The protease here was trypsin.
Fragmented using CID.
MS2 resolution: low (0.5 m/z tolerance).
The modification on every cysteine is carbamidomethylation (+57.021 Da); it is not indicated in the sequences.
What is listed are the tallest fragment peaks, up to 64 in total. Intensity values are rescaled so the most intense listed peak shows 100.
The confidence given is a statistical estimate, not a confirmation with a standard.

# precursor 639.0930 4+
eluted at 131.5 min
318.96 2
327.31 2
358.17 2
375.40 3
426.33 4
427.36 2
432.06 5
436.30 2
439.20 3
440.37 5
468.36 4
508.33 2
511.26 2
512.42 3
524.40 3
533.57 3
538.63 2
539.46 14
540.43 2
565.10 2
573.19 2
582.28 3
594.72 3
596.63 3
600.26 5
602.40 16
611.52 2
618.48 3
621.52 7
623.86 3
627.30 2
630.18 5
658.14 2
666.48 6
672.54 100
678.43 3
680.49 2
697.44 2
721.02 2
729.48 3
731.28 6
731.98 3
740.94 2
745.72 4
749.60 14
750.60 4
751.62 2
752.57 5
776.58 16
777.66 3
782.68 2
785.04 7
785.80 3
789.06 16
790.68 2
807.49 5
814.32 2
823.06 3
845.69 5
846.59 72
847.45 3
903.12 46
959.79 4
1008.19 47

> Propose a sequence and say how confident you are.
  ILAAAVPLLDDFDIELTEAHHNK(+8.01) (high, 99%)

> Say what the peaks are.
b5 = 440.37; b6 = 539.46; b6 M+1 = 540.43; y15(3+) = 602.40; b7-H2O = 618.48; y17(3+) = 672.54; b8 = 749.60; b8 M+1 = 750.60; y21(3+) = 776.58; y13(2+) = 789.06; y14(2+) = 846.59; y15(2+) = 903.12; y17(2+) = 1008.19